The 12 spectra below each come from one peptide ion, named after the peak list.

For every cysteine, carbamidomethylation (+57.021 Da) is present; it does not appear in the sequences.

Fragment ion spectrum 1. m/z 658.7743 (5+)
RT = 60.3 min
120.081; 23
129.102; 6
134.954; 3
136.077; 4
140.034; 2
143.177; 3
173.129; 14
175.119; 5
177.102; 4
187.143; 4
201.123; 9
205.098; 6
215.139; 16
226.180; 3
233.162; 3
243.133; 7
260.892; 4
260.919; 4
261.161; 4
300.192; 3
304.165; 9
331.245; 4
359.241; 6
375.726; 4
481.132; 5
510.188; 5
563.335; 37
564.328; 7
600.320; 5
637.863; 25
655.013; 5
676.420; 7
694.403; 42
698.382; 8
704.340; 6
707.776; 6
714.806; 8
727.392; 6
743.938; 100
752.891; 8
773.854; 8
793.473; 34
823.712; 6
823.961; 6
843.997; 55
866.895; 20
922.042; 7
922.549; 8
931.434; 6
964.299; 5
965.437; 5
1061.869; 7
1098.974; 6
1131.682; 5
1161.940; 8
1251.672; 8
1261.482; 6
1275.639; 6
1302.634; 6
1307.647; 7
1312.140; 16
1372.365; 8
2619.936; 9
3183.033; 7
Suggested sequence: FGVIFAGAQKNVGSAGVTVVIVRDDLLGFALR
P(correct): 0.90
Precursor error: +0.1 ppm
Explained intensity: 60%
Order not fixed by the main ion series: F1-G2, I4-F5, A6-A15, V22-L26, G28-F29, A30-L31
Interpreted peaks:
m/z 175.12: y1 +R
m/z 359.24: y3 +AL
m/z 563.34: y5 +GF
m/z 676.42: y6 +L
m/z 637.86: y11++
m/z 694.40: y12++ +I
m/z 743.94: y13++ +V
m/z 793.47: y14++ +V
m/z 844.00: y15++ +T
m/z 922.04: y17++ +GV
m/z 205.10: b2 +FG
m/z 304.17: b3 +V
m/z 564.33: b5 +IF
m/z 752.89: b16++
m/z 177.10: a2
m/z 173.13: internal VT-CO
m/z 201.12: internal VT
m/z 261.16: internal IF
m/z 300.19: internal VTV
m/z 120.08: Imm-F
m/z 922.55: y17++ isotope

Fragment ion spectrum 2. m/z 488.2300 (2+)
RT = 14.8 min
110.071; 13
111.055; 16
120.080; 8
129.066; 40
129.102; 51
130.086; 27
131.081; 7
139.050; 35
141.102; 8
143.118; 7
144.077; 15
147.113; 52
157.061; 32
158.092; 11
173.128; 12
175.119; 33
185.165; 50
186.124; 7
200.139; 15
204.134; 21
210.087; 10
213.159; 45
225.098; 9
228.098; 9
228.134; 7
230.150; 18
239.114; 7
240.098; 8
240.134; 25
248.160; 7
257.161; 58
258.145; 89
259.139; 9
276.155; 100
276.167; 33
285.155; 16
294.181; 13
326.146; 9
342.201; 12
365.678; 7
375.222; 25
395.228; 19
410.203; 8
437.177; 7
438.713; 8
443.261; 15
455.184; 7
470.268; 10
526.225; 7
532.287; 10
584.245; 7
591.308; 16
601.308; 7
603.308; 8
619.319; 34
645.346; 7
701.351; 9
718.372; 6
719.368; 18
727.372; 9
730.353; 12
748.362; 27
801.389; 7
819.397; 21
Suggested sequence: (ac)-GGAESHTFK
P(correct): 0.99
Precursor error: -0.3 ppm
Explained intensity: 37%
Order not fixed by the main ion series: none
Interpreted peaks:
m/z 147.11: y1 +K
m/z 294.18: y2 +F
m/z 395.23: y3 +T
m/z 532.29: y4 +H
m/z 619.32: y5 +S
m/z 748.36: y6 +E
m/z 819.40: y7 +A
m/z 410.20: y7++
m/z 438.71: y8++ +G
m/z 157.06: b2 +(ac)-GG
m/z 228.10: b3 +A
m/z 129.10: y1-H2O
m/z 130.09: y1-NH3
m/z 601.31: y5-H2O
m/z 730.35: y6-H2O
m/z 365.68: y6-H2O++
m/z 801.39: y7-H2O
m/z 139.05: b2-H2O
m/z 210.09: b3-H2O
m/z 129.07: a2
m/z 326.15: internal SHT
m/z 110.07: Imm-H
m/z 120.08: Imm-F

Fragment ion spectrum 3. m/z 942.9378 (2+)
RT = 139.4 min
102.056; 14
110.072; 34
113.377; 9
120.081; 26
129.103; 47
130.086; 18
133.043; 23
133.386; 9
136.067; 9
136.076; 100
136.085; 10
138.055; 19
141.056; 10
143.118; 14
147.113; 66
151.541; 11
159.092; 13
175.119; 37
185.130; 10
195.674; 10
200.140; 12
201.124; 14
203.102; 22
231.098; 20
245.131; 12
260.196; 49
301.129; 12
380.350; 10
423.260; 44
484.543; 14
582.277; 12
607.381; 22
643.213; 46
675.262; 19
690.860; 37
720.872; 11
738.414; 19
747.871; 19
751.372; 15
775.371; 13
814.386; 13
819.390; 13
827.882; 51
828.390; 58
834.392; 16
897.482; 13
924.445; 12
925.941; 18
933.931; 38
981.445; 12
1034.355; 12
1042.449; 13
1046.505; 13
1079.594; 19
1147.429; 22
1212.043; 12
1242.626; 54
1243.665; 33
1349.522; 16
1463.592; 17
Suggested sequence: TECN(deam)HYNNIMALYLK
P(correct): 0.99
Precursor error: +3.4 ppm
Explained intensity: 60%
Order not fixed by the main ion series: T1-E2, N4-H5
Interpreted peaks:
m/z 147.11: y1 +K
m/z 260.20: y2 +L
m/z 423.26: y3 +Y
m/z 607.38: y5 +AL
m/z 738.41: y6 +M
m/z 1079.59: y9 +NNI
m/z 747.87: y12++ +N(deam)HY
m/z 827.88: y13++ +C
m/z 231.10: b2 +TE
m/z 643.21: b5 +CN(deam)H
m/z 1034.36: b8 +YNN
m/z 1147.43: b9 +I
m/z 1349.52: b11 +MA
m/z 675.26: b11++
m/z 129.10: y1-H2O
m/z 130.09: y1-NH3
m/z 819.39: y13-NH3++
m/z 203.10: a2
m/z 933.93: p-H2O++
m/z 185.13: internal AL
m/z 245.13: internal IM
m/z 301.13: internal HY
m/z 102.06: Imm-E
m/z 110.07: Imm-H
m/z 133.04: Imm-C(cam)
m/z 136.08: Imm-Y
m/z 828.39: y13++ isotope

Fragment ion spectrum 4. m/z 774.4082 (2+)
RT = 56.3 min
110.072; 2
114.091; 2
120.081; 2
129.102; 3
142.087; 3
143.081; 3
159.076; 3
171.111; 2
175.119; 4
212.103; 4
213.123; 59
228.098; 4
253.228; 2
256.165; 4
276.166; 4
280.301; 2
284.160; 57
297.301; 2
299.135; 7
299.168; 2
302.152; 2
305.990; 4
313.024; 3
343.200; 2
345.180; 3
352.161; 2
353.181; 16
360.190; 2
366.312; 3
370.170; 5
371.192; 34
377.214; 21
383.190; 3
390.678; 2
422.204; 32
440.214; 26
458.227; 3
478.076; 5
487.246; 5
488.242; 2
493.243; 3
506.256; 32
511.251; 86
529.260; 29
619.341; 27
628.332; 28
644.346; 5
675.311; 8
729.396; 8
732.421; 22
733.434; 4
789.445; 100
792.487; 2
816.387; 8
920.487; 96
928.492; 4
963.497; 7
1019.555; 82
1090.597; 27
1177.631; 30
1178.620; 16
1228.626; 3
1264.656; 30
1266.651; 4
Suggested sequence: (ac)-VAASSAVMGLIETTR
P(correct): 0.99
Precursor error: -0.4 ppm
Explained intensity: 84%
Order not fixed by the main ion series: none
Interpreted peaks:
m/z 175.12: y1 +R
m/z 276.17: y2 +T
m/z 377.21: y3 +T
m/z 506.26: y4 +E
m/z 619.34: y5 +I
m/z 732.42: y6 +L
m/z 789.45: y7 +G
m/z 920.49: y8 +M
m/z 1019.56: y9 +V
m/z 1090.60: y10 +A
m/z 1177.63: y11 +S
m/z 1264.66: y12 +S
m/z 142.09: b1 +(ac)-V
m/z 213.12: b2 +A
m/z 284.16: b3 +A
m/z 371.19: b4 +S
m/z 458.23: b5 +S
m/z 529.26: b6 +A
m/z 628.33: b7 +V
m/z 816.39: b9 +MG
m/z 360.19: y3-NH3
m/z 488.24: y4-H2O
m/z 353.18: b4-H2O
m/z 440.21: b5-H2O
m/z 511.25: b6-H2O
m/z 114.09: a1
m/z 256.17: a3
m/z 343.20: a4
m/z 143.08: internal AA
m/z 159.08: internal AS
m/z 171.11: internal AV
m/z 302.15: internal AVM

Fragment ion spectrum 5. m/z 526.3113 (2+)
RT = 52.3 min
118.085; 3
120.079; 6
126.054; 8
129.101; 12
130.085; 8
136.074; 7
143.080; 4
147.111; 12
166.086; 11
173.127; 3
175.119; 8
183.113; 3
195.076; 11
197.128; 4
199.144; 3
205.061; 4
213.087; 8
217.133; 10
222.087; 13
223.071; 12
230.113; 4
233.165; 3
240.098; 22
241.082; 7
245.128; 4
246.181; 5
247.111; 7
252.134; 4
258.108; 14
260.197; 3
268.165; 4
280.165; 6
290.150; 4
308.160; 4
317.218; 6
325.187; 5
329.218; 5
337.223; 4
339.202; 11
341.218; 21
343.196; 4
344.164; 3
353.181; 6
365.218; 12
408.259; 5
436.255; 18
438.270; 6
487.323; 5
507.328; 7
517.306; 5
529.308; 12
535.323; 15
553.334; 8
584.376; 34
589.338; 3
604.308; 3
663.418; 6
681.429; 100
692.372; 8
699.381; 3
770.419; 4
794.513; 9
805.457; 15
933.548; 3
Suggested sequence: (ac)-QSLPPGLAVK
P(correct): 0.99
Precursor error: +0.7 ppm
Explained intensity: 60%
Order not fixed by the main ion series: Q1-S2, G6-L7
Interpreted peaks:
m/z 147.11: y1 +K
m/z 246.18: y2 +V
m/z 317.22: y3 +A
m/z 487.32: y5 +GL
m/z 584.38: y6 +P
m/z 681.43: y7 +P
m/z 341.22: y7++
m/z 794.51: y8 +L
m/z 258.11: b2 +(ac)-QS
m/z 129.10: y1-H2O
m/z 130.09: y1-NH3
m/z 240.10: b2-H2O
m/z 241.08: b2-NH3
m/z 353.18: b3-H2O
m/z 604.31: b6-H2O
m/z 143.08: a1
m/z 230.11: a2
m/z 343.20: a3
m/z 517.31: p-H2O++
m/z 252.13: internal PPG
m/z 268.17: internal PGL
m/z 339.20: internal PGLA
m/z 365.22: internal LPPG
m/z 436.26: internal PPGLA
m/z 438.27: internal PGLAV
m/z 535.32: internal PPGLAV

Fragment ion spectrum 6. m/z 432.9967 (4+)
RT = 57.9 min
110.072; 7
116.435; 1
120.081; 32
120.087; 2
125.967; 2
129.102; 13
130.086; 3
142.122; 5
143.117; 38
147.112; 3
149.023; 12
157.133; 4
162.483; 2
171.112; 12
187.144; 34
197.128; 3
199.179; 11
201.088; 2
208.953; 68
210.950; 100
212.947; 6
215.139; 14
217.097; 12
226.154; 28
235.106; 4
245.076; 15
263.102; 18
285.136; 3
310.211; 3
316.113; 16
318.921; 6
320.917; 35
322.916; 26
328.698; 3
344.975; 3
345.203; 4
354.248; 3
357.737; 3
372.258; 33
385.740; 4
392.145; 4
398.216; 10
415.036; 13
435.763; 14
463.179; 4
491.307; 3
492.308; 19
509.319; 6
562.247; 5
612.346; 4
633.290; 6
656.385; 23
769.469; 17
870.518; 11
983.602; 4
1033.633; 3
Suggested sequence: AVFDEAILTIFHPKK
P(correct): 0.99
Precursor error: -1.9 ppm
Explained intensity: 39%
Order not fixed by the main ion series: A1-V2, F3-E5, P13-K14
Interpreted peaks:
m/z 147.11: y1 +K
m/z 372.26: y3 +PK
m/z 509.32: y4 +H
m/z 656.39: y5 +F
m/z 328.70: y5++
m/z 769.47: y6 +I
m/z 870.52: y7 +T
m/z 435.76: y7++
m/z 983.60: y8 +L
m/z 492.31: y8++
m/z 171.11: b2 +AV
m/z 562.25: b5 +FDE
m/z 633.29: b6 +A
m/z 129.10: y1-H2O
m/z 130.09: y1-NH3
m/z 354.25: y3-H2O
m/z 491.31: y4-H2O
m/z 143.12: a2
m/z 316.11: internal DEA
m/z 392.15: internal FDE
m/z 398.22: internal IFH
m/z 463.18: internal FDEA
m/z 110.07: Imm-H
m/z 120.08: Imm-F

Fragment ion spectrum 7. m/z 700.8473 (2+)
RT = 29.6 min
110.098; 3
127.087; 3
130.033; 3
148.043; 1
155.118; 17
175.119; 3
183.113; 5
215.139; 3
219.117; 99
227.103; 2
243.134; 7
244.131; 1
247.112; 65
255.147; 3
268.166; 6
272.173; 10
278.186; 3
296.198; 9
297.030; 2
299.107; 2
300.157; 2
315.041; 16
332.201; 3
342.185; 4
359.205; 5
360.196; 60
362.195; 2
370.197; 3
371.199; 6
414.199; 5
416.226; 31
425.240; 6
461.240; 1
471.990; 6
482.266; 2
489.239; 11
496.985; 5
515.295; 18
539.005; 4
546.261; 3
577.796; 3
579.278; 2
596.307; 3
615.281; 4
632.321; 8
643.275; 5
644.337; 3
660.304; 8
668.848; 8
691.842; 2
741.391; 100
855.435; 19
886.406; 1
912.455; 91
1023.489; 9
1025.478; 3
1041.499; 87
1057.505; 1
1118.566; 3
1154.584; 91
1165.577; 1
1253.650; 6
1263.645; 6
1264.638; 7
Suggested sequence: M(ox)VLEGNPEVGSPR
P(correct): 0.99
Precursor error: +2.5 ppm
Explained intensity: 88%
Order not fixed by the main ion series: none
Interpreted peaks:
m/z 175.12: y1 +R
m/z 272.17: y2 +P
m/z 359.21: y3 +S
m/z 416.23: y4 +G
m/z 515.30: y5 +V
m/z 644.34: y6 +E
m/z 741.39: y7 +P
m/z 371.20: y7++
m/z 855.44: y8 +N
m/z 912.46: y9 +G
m/z 1041.50: y10 +E
m/z 1154.58: y11 +L
m/z 577.80: y11++
m/z 1253.65: y12 +V
m/z 247.11: b2 +M(ox)V
m/z 360.20: b3 +L
m/z 489.24: b4 +E
m/z 546.26: b5 +G
m/z 660.30: b6 +N
m/z 886.41: b8 +PE
m/z 255.15: y2-NH3
m/z 362.20: y7-H2O++
m/z 1023.49: y10-H2O
m/z 183.11: b2-CH4SO
m/z 296.20: b3-CH4SO
m/z 342.19: b3-H2O
m/z 425.24: b4-CH4SO
m/z 482.27: b5-CH4SO
m/z 596.31: b6-CH4SO
m/z 643.28: b6-NH3
m/z 219.12: a2
m/z 332.20: a3
m/z 668.85: p-CH4SO++
m/z 691.84: p-H2O++
m/z 215.14: internal LE-CO
m/z 227.10: internal PE
m/z 243.13: internal LE
m/z 244.13: internal VGS
m/z 300.16: internal LEG
m/z 414.20: internal LEGN

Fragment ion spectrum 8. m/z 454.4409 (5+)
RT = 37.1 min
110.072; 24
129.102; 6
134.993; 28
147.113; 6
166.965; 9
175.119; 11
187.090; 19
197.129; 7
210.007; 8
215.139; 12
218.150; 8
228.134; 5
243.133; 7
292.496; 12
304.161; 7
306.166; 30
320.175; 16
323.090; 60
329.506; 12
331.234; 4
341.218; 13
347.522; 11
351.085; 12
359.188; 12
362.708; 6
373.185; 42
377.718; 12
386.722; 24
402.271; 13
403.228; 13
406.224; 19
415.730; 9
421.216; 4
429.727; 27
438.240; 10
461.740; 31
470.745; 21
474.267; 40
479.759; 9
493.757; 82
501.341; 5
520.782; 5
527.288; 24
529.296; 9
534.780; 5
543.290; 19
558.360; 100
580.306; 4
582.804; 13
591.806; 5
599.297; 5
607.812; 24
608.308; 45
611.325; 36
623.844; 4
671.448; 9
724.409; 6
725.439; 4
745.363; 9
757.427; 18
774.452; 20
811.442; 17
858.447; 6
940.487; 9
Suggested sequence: RQWHHLQVEIESLHAVER isolated at M+1
P(correct): 0.90
Explained intensity: 58%
Order not fixed by the main ion series: R1-H4
Interpreted peaks:
m/z 175.12: y1 +R
m/z 304.16: y2 +E
m/z 403.23: y3 +V
m/z 474.27: y4 +A
m/z 611.33: y5 +H
m/z 306.17: y5++
m/z 724.41: y6 +L
m/z 362.71: y6++
m/z 811.44: y7 +S
m/z 406.22: y7++
m/z 940.49: y8 +E
m/z 470.75: y8++
m/z 527.29: y9++ +I
m/z 591.81: y10++ +E
m/z 608.31: b4
m/z 745.36: b5 +H
m/z 373.19: b5++
m/z 858.45: b6 +L
m/z 429.73: b6++
m/z 493.76: b7++ +Q
m/z 329.51: b7+++
m/z 543.29: b8++ +V
m/z 607.81: b9++ +E
m/z 461.74: y8-H2O++
m/z 582.80: y10-H2O++
m/z 421.22: b6-NH3++
m/z 534.78: b8-NH3++
m/z 599.30: b9-NH3++
m/z 580.31: a4
m/z 215.14: internal EI-CO
m/z 228.13: internal QV
m/z 243.13: internal EI
m/z 341.22: internal LQV
m/z 110.07: Imm-H

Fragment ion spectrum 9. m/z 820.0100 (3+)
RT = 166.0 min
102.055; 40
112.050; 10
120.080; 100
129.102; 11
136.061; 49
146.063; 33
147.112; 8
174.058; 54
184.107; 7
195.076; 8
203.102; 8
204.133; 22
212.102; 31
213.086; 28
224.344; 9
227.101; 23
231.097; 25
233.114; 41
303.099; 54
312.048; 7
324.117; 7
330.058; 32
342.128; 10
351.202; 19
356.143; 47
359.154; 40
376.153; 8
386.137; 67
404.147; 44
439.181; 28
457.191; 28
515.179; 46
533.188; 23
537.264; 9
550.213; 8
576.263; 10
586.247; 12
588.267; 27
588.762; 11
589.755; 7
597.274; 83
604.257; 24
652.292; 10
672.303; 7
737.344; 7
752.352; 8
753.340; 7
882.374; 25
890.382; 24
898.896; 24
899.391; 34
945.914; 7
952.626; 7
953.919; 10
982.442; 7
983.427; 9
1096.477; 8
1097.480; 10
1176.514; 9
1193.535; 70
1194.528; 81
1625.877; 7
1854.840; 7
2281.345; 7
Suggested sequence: (carb)-METEQPEETFPNTETNGEFGK
P(correct): 0.90
Precursor error: -8.0 ppm
Explained intensity: 49%
Order not fixed by the main ion series: M1-Q5, P6-F10, T13-E14, T15-N16, G17-E18
Interpreted peaks:
m/z 147.11: y1 +K
m/z 204.13: y2 +G
m/z 351.20: y3 +F
m/z 537.26: y5 +GE
m/z 752.35: y7 +TN
m/z 982.44: y9 +TE
m/z 1096.48: y10 +N
m/z 1193.54: y11 +P
m/z 597.27: y11++
m/z 898.90: y16++
m/z 129.10: y1-H2O
m/z 1176.51: y11-NH3
m/z 588.27: y11-H2O++
m/z 588.76: y11-NH3++
m/z 890.38: y16-NH3++
m/z 953.92: y17-H2O++
m/z 356.14: internal PEE
m/z 359.15: internal TEQ
m/z 457.19: internal PEET
m/z 604.26: internal PEETF
m/z 102.06: Imm-E
m/z 120.08: Imm-F
m/z 899.39: y16++ isotope
m/z 1097.48: y10 isotope
m/z 1194.53: y11 isotope

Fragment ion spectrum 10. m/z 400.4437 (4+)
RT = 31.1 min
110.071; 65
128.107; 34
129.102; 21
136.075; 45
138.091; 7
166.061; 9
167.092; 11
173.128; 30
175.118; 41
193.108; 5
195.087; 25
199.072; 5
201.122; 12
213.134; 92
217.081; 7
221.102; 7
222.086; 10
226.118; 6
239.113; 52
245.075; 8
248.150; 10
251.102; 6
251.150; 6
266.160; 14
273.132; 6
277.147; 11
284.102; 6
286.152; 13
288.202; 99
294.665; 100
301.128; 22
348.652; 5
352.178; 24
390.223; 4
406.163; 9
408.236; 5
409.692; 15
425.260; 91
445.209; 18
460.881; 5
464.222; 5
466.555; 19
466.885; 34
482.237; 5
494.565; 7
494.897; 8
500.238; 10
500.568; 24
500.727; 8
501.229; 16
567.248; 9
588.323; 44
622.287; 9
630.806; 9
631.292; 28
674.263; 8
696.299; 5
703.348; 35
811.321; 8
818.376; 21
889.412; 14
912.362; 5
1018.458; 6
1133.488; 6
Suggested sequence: VTHKN(deam)EADDYHLR
P(correct): 0.99
Precursor error: -1.7 ppm
Explained intensity: 78%
Order not fixed by the main ion series: none
Interpreted peaks:
m/z 175.12: y1 +R
m/z 288.20: y2 +L
m/z 425.26: y3 +H
m/z 213.13: y3++
m/z 588.32: y4 +Y
m/z 294.67: y4++
m/z 703.35: y5 +D
m/z 352.18: y5++
m/z 818.38: y6 +D
m/z 409.69: y6++
m/z 889.41: y7 +A
m/z 445.21: y7++
m/z 1018.46: y8 +E
m/z 1133.49: y9 +N(deam)
m/z 567.25: y9++
m/z 631.29: y10++ +K
m/z 466.89: y11+++ +H
m/z 500.57: y12+++ +T
m/z 201.12: b2 +VT
m/z 408.24: y3-NH3
m/z 286.15: y4-NH3++
m/z 500.73: y8-H2O++
m/z 622.29: y10-H2O++
m/z 173.13: a2
m/z 217.08: internal N(deam)E-CO
m/z 221.10: internal TH-H2O
m/z 239.11: internal TH
m/z 245.08: internal N(deam)E
m/z 251.15: internal HL
m/z 266.16: internal HK
m/z 273.13: internal YH-CO
m/z 301.13: internal YH
m/z 482.24: internal THKN(deam)
m/z 110.07: Imm-H
m/z 136.08: Imm-Y

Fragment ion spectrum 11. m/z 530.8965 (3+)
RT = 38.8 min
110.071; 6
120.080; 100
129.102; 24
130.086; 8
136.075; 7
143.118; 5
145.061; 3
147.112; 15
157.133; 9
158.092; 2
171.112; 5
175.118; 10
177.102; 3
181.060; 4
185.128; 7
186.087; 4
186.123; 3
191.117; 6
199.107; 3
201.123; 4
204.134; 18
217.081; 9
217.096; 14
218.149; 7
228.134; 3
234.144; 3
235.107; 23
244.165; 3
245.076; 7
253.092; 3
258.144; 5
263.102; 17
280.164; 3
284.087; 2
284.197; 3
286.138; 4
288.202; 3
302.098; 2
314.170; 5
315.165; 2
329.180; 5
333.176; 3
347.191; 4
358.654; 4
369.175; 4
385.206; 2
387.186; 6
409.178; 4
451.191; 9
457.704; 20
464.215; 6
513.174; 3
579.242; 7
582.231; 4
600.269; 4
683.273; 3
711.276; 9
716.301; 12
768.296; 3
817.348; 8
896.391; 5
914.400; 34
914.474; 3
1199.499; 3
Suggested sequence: FDEN(deam)GLPTHDMEGK
P(correct): 0.99
Precursor error: +0.6 ppm
Explained intensity: 74%
Order not fixed by the main ion series: F1-D2, N4-L6
Interpreted peaks:
m/z 147.11: y1 +K
m/z 204.13: y2 +G
m/z 333.18: y3 +E
m/z 464.22: y4 +M
m/z 579.24: y5 +D
m/z 716.30: y6 +H
m/z 358.65: y6++
m/z 817.35: y7 +T
m/z 409.18: y7++
m/z 914.40: y8 +P
m/z 457.70: y8++
m/z 600.27: y11++ +N(deam)GL
m/z 263.10: b2 +FD
m/z 129.10: y1-H2O
m/z 130.09: y1-NH3
m/z 186.12: y2-H2O
m/z 315.17: y3-H2O
m/z 896.39: y8-H2O
m/z 235.11: a2
m/z 143.12: internal GL-CO
m/z 171.11: internal GL
m/z 199.11: internal PT
m/z 217.08: internal DE-CO
m/z 245.08: internal DE
m/z 253.09: internal HD
m/z 284.09: internal EN(deam)G-H2O
m/z 286.14: internal N(deam)GL
m/z 302.10: internal EN(deam)G
m/z 451.19: internal PTHD
m/z 513.17: internal HDME
m/z 582.23: internal PTHDM
m/z 711.28: internal PTHDME
m/z 110.07: Imm-H
m/z 120.08: Imm-F

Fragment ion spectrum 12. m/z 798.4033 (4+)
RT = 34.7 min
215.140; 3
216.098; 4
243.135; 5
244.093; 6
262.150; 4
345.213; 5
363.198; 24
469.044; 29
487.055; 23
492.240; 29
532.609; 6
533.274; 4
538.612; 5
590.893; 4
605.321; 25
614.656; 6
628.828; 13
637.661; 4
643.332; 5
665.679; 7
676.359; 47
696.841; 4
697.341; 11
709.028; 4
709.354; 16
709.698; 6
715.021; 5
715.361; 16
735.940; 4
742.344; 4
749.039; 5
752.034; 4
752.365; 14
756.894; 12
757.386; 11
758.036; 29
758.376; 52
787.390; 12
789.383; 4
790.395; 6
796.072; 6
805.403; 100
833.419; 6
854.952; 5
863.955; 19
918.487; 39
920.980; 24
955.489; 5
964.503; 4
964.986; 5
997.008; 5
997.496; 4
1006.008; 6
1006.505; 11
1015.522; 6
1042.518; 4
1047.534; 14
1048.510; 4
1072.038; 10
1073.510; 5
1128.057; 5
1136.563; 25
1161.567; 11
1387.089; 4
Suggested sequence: RLHNKENQHVQQTLNSTNEIEALETSR isolated at M+1
P(correct): 0.90
Explained intensity: 71%
Order not fixed by the main ion series: R1-V10, S26-R27
Interpreted peaks:
m/z 262.15: y2 +SR
m/z 363.20: y3 +T
m/z 492.24: y4 +E
m/z 605.32: y5 +L
m/z 676.36: y6 +A
m/z 805.40: y7 +E
m/z 918.49: y8 +I
m/z 1047.53: y9 +E
m/z 1161.57: y10 +N
m/z 628.83: b10++
m/z 756.89: b12++ +QQ
m/z 538.61: b13+++ +T
m/z 863.96: b14++ +L
m/z 920.98: b15++ +N
m/z 964.50: b16++ +S
m/z 643.33: b16+++
m/z 1072.04: b18++ +TN
m/z 715.02: b18+++
m/z 1136.56: b19++ +E
m/z 758.04: b19+++
m/z 787.39: y7-H2O
m/z 854.95: b14-H2O++
m/z 955.49: b16-H2O++
m/z 1006.01: b17-H2O++
m/z 1006.51: b17-NH3++
m/z 1128.06: b19-NH3++
m/z 215.14: internal TL
m/z 216.10: internal TN
m/z 243.14: internal EI
m/z 244.09: internal EN
m/z 715.36: b18+++ isotope
m/z 758.38: b19+++ isotope

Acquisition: The analysed material came from Homo sapiens. Digestion of the proteins employed trypsin. How were the ions fragmented? By HCD.